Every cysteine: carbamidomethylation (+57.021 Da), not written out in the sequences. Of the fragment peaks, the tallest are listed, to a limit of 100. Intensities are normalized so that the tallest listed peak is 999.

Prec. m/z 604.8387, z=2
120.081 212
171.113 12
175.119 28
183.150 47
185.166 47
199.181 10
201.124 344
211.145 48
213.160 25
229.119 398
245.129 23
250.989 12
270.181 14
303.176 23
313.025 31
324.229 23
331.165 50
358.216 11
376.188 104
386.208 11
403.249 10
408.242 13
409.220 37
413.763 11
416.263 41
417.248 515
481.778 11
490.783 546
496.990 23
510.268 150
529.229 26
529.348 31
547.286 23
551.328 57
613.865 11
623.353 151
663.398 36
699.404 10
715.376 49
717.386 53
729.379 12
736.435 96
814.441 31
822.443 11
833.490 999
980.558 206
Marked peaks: 175.119 = y1 | 409.220 = y3 | 510.268 = y4 | 623.353 = y5 | 736.435 = y6 | 833.490 = y7 | 417.248 = y7²⁺ | 980.558 = y8 | 490.783 = y8²⁺ | 229.119 = b2 | 376.188 = b3 | 699.404 = b6 | 303.176 = y5-H2O²⁺ | 408.242 = y7-H2O²⁺ | 481.778 = y8-H2O²⁺ | 201.124 = a2 | 183.150 = internal PL-CO | 211.145 = internal PL | 245.129 = internal FP | 324.229 = internal PLL | 358.216 = internal IFP | 120.081 = immonium F
First choice: DIFPLLTSFR - 99%
Mods: none
Formula: C58H89N13O15
Calculated monoisotopic mass: 1207.6601 Da
Explained intensity: 86%
Bond coverage: 7 of 9
Organism: Homo sapiens
Order not shown by the fragments: D1-I2, S8-F9

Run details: organism=Homo sapiens. MS/MS fragmentation: HCD.